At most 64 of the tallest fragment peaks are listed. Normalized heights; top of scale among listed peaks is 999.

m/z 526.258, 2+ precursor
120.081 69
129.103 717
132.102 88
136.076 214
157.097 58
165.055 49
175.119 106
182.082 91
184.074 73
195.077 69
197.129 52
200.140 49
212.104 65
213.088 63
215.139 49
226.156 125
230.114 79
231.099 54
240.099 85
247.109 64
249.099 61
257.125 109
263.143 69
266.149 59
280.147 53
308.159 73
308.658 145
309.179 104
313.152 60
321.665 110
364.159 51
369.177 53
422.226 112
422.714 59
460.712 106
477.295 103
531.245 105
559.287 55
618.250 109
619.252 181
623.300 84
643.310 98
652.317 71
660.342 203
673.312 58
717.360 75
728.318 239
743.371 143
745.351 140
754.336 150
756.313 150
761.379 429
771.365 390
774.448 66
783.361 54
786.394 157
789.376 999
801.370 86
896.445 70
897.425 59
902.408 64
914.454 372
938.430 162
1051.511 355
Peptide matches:
- HQRHTEMI | very strong, 99%
Theoretical neutral mass: 1050.5029 Da
Backbone bonds with an ion: 6 of 7
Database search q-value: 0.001
Residues the ladder does not order: T5-E6
Marked peaks: 132.102: y1, 263.143: y2, 786.394: y6, 914.454: y7, 422.226: b3, 559.287: b4, 280.147: b4++, 789.376: b6, 460.712: b7++, 896.445: y7-H2O, 897.425: y7-NH3, 249.099: b2-NH3, 643.310: b5-NH3, 321.665: b5-H2O++, 771.365: b6-H2O, 902.408: b7-H2O, 761.379: a6, 1051.511: prec

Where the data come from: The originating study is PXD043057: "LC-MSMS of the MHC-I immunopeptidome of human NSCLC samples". The material is from Homo sapiens. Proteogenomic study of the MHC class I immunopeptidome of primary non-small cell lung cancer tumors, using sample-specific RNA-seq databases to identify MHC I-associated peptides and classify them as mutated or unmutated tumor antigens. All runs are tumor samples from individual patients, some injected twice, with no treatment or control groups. Recorded for this sample: material: lung tumor tissue; clinical group: non-small cell lung carcinoma; extract: MHC class I immunoprecipitation (W6/32), eluted peptides. No protease step here; the peptides were measured undigested. Mass spectrometer used: orbitrap.